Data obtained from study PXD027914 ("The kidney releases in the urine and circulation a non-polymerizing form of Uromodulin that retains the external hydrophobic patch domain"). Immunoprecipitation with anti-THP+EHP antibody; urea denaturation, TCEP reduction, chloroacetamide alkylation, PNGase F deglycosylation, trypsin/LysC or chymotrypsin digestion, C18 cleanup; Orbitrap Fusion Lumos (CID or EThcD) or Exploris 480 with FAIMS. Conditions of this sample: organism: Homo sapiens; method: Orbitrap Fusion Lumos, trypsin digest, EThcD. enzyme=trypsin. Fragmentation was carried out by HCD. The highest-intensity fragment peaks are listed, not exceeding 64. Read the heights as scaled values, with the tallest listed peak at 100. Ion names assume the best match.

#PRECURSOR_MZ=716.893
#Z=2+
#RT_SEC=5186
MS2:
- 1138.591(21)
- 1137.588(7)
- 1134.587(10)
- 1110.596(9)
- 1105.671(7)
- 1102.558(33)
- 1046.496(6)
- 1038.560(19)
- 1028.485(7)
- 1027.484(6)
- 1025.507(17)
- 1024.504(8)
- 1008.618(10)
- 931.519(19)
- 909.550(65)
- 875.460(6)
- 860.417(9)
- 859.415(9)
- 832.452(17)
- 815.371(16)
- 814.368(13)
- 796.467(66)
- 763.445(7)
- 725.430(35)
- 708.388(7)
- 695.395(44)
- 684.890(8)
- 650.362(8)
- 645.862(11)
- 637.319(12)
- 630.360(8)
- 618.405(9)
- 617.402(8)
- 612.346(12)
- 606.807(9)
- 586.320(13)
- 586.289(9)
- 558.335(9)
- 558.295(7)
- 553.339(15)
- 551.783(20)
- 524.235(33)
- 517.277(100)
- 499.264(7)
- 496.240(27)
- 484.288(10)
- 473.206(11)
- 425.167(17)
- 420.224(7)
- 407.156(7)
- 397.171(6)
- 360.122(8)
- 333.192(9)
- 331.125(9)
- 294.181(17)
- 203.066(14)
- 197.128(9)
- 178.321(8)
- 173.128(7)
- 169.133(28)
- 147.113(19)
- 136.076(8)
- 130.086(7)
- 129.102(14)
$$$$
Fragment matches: 147.113 is y1, 484.288 is y4, 612.346 is y5, 725.430 is y6, 796.467 is y7, 909.550 is y8, 1008.618 is y9, 1105.671 is y10, 553.339 is y10²⁺, 425.167 is b4, 524.235 is b5, 637.319 is b6, 129.102 is y1-H2O, 130.086 is y1-NH3, 407.156 is b4-H2O, 397.171 is a4, 496.240 is a5
Match: (-17.03)-QDTPVLALQSHIK (99%)
Modified residues: cyclisation to pyroglutamate on the N-terminus
Formula: C64H105N17O20
Calculated mass: 1431.7722 Da
Intensity explained: 36%
Backbone bonds with an ion: 8 of 12
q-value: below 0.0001
Measured neutral mass: 1431.771 Da